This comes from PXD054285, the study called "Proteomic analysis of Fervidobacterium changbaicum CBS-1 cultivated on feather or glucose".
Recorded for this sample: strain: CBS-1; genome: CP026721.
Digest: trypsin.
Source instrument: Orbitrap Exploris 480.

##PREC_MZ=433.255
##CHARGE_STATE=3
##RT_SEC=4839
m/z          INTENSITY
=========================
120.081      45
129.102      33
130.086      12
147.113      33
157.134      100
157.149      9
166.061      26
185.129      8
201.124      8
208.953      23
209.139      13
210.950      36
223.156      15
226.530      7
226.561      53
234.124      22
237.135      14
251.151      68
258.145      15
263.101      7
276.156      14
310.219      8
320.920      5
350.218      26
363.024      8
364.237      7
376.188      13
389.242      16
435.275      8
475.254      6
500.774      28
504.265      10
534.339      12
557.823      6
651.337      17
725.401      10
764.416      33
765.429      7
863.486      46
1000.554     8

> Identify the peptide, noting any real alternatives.
AILHVLFDLEK - almost certain

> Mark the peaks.
120.081 (imm F), 129.102 (y1-H2O), 130.086 (y1-NH3), 147.113 (y1), 157.134 (a2), 185.129 (b2), 209.139 (int HV-CO), 223.156 (int LH-CO), 237.135 (int HV), 251.151 (int LH), 258.145 (y2-H2O), 263.101 (int FD), 276.156 (y2), 350.218 (int LHV), 364.237 (int ILH), 376.188 (int LFD), 389.242 (y3), 435.275 (b4), 475.254 (int VLFD), 500.774 (y8 2+), 504.265 (y4), 534.339 (b5), 651.337 (y5), 764.416 (y6), 863.486 (y7), 1000.554 (y8)

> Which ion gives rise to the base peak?
For m/z 157.134, the assignment is a2: the first 2 residues (AI), charge 1+, minus CO.

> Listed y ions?
y1, y2, y3, y4, y5, y6, y7 and y8.

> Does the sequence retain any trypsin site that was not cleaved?
None present.